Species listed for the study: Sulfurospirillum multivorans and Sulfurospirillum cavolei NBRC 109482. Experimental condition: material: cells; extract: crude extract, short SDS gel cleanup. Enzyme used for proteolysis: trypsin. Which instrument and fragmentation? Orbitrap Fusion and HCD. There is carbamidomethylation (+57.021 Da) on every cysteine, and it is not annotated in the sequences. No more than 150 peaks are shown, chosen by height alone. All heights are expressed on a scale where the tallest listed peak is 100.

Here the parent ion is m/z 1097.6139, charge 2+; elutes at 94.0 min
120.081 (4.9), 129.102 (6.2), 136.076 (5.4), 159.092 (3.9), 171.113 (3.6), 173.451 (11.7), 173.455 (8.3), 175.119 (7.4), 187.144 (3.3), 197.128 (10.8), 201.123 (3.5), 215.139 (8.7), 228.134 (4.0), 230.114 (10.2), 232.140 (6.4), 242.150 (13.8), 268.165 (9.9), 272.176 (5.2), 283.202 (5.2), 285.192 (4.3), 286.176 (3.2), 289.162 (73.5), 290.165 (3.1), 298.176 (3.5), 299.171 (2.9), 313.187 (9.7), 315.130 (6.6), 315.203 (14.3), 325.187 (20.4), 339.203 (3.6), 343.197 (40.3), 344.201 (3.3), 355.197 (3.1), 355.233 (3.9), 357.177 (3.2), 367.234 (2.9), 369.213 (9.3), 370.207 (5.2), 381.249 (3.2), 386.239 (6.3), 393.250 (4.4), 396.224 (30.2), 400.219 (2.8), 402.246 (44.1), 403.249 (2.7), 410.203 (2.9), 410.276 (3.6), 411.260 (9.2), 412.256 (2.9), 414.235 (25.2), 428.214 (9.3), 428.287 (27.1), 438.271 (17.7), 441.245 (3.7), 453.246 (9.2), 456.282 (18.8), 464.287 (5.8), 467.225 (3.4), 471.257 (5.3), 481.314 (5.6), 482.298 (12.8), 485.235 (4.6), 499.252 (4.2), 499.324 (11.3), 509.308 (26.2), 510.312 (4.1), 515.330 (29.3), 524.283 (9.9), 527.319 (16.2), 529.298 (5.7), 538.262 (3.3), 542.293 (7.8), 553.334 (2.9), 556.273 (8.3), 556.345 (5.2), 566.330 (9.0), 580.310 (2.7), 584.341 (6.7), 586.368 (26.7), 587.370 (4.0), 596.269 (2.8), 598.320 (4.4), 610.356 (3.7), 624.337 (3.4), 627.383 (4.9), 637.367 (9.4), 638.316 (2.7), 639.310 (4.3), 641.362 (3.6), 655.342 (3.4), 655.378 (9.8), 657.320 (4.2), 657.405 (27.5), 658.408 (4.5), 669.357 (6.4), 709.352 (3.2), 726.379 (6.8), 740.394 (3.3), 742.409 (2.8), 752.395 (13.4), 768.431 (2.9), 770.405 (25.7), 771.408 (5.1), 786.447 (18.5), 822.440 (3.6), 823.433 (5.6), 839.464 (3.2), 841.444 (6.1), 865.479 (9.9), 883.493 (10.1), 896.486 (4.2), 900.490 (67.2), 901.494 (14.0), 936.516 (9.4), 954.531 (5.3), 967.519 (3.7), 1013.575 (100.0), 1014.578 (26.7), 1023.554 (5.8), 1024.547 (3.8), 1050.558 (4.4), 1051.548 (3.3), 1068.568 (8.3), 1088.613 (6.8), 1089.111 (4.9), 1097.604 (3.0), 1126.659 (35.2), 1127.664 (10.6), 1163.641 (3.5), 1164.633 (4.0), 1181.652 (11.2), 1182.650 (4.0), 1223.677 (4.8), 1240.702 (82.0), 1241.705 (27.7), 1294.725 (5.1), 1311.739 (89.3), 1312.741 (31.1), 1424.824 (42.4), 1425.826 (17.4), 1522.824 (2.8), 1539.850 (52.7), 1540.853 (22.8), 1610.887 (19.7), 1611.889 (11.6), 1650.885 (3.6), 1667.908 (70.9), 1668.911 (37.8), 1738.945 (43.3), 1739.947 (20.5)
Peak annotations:
  1013.575 y10
  1311.739 y13
  1240.702 y12
  289.162 y3
  1667.908 y17
  900.490 y9
  1539.850 y15
  402.246 y4
  1738.945 y18
  1424.824 y14
  343.197 b4
  1668.911 y17 iso1
  1126.659 y11
  1312.741 y13 iso1
  515.330 y5
  1241.705 y12 iso1
  657.405 y7
  428.287 a5
  586.368 y6
  1014.578 y10 iso1
  509.308 b6-H2O
  770.405 b9
  1540.853 y15 iso1
  1739.947 y18 iso1
  325.187 b4-H2O
  1610.887 y16
  456.282 b5
  786.447 y8
  438.271 b5-H2O
  1425.826 y14 iso1
  527.319 b6
  315.203 a4
  901.494 y9 iso1
  242.150 int(AGL)
  752.395 b9-H2O
  1611.889 y16 iso1
  499.324 a6
  1181.652 b13
  197.128 b2-H2O
  1127.664 y11 iso1
  230.114 int(TAG)
  883.493 b10
  865.479 b10-H2O
  268.165 b3-H2O
  655.378 b8
  313.187 int(AGLA)
  936.516 b11-H2O
  637.367 b8-H2O
  428.214 int(INEA)
  566.330 b7-H2O
  215.139 b2
  1068.568 b12
  175.119 y1
  1088.613 p-H2O 2+
  584.341 b7
  315.130 int(NEA)
  232.140 y2
  954.531 b11
  556.345 a7
  771.408 b9 iso1
  1294.725 b14
  1089.111 p-H2O 2+ iso1
  627.383 a8
  1223.677 y12-NH3
  658.408 y7 iso1
  1050.558 b12-H2O
  510.312 b6-H2O iso1
  1182.650 b13 iso1
  1164.633 b13-NH3
  228.134 int(NI)
  587.370 y6 iso1
  355.233 int(ALLG)
  1650.885 y17-NH3
  171.113 int(GL)
  1163.641 b13-H2O
  187.144 a2
  344.201 b4 iso1
  1051.548 b12-NH3
  286.176 b3
  357.177 int(INE)
  290.165 y3 iso1
  412.256 int(LANI)
  768.431 y8-H2O
  299.171 int(LAN)
  742.409 a9
  1522.824 y15-NH3
  403.249 y4 iso1
Assignment: LTAGLAGADLANIINEAALLGGR - 99%
PTMs: none; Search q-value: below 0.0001; Neutral mass: 2193.213 Da; Residues the ladder does not order: L1-T2